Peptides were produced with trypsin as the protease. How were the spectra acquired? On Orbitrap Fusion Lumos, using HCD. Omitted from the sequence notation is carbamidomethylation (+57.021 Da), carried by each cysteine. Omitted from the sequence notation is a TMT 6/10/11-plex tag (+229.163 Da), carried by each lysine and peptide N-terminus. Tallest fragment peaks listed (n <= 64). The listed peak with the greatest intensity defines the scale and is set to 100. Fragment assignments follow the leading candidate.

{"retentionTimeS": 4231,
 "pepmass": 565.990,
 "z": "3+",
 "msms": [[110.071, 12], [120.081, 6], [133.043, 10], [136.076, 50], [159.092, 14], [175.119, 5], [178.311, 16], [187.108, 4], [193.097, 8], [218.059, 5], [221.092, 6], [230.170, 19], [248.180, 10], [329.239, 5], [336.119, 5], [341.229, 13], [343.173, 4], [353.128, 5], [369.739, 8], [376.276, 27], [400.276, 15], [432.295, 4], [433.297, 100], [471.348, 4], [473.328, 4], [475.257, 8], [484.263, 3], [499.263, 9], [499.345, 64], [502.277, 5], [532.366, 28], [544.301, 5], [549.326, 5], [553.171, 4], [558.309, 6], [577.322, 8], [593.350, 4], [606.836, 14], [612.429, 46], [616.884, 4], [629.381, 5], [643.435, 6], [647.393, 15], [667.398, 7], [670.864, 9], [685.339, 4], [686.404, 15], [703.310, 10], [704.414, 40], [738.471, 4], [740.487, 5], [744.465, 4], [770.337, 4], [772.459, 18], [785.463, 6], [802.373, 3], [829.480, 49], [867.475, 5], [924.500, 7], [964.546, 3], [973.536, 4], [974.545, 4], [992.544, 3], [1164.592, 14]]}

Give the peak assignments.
{"133.043": "imm. C(cam)", "136.076": "imm. Y", "193.097": "internal GY-CO", "218.059": "internal CG", "221.092": "internal GY", "230.170": "intact tag", "329.239": "b1", "336.119": "internal YGD", "376.276": "y1", "400.276": "b2", "433.297": "y2", "471.348": "a3", "499.345": "b3", "532.366": "y3", "612.429": "b4", "629.381": "y4-H2O", "647.393": "y4", "686.404": "y5-H2O", "704.414": "y5", "744.465": "a5", "772.459": "b5", "829.480": "b6", "867.475": "y6", "924.500": "y7", "964.546": "a7", "992.544": "b7", "1164.592": "b9"}

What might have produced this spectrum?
{"VAVICGYGDVGK": 0.99}

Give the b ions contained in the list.
b1, b2, b3, b4, b5, b6, b7 and b9.

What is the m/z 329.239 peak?
Ion: b1. m/z: 329.239. Corresponds to the first residue (V), charge 1+.

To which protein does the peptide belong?
Adenosylhomocysteinase 1 (SAHH1, O23255), residues 264 to 275 (shared; other genes: 4).

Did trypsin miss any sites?
No missed cleavages.